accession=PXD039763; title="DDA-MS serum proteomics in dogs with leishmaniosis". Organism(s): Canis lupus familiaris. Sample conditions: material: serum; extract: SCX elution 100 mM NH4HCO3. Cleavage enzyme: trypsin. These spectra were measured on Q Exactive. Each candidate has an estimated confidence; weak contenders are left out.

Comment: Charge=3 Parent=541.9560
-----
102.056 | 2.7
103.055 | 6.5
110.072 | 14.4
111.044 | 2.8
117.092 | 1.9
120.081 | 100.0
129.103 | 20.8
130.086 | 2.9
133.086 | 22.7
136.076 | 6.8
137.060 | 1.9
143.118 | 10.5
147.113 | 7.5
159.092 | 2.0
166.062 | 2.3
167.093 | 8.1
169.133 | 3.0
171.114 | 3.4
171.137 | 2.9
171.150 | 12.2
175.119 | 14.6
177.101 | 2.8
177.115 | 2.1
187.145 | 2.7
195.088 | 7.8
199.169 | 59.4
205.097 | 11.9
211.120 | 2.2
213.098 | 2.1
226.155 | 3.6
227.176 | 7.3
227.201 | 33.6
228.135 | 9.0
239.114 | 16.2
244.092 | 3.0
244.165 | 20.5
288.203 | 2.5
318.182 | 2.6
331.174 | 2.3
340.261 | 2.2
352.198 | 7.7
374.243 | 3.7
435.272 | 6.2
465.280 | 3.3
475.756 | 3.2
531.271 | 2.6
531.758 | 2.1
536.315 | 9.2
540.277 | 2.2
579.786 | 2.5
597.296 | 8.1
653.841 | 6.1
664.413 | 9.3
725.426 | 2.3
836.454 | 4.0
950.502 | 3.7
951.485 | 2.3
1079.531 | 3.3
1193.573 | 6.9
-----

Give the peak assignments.
ion	m/z
y_1 +R	175.119
y_2 +L	288.203
y_3 +F	435.272
y_4 +T	536.315
y_5 +K	664.413
y_7 +GD	836.454
y_8 +N	950.502
y_8++	475.756
y_9++ +E	540.277
y_10 +N	1193.573
y_10++	597.296
y_11++ +L	653.841
b_2 +FG	205.097
b_3 +L	318.182
y_9-H2O++	531.271
y_9-NH3++	531.758
a_2	177.101
imm E	102.056
imm F	120.081

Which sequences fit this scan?
FGLLNENGDKTFLR
Confidence: 0.99

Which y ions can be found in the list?
y1, y2, y3, y4, y5, y7, y8, y9, y10 and y11.